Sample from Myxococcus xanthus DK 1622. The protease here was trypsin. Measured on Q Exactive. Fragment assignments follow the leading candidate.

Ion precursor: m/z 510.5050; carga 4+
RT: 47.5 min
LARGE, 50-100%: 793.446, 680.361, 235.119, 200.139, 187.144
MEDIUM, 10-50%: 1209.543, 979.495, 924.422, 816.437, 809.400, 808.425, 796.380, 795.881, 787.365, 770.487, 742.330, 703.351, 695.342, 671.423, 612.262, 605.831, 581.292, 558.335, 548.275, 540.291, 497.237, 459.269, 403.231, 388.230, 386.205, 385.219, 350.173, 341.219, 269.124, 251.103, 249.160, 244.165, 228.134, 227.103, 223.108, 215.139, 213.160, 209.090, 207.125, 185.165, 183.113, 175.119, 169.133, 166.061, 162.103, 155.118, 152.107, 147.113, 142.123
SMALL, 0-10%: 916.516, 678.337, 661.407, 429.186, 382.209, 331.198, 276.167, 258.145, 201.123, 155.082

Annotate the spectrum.
y1 +K (147.113) | y3 +QQ (403.231) | y4 +H (540.291) | y5 +Y (703.351) | y5^3+ (235.119) | y6 +L (816.437) | y7 +Y (979.495) | y9 +DD (1209.543) | y13^2+ (795.881) | b2 +LT (215.139) | y2-17 (258.145) | y3-18 (385.219) | y3-17 (386.205) | y13-17^2+ (787.365) | a2 (187.144) | internal PGN (269.124) | internal PGNL (382.209) | internal YHQ (429.186) | internal PGNLD (497.237) | internal PGNLDD (612.262) | y13^2+ 13C (796.380)

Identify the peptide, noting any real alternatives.
LTPHPGNLDDYLYHQQK (confident, 99%)

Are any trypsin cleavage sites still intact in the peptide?
No missed cleavages.

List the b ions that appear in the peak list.
b2.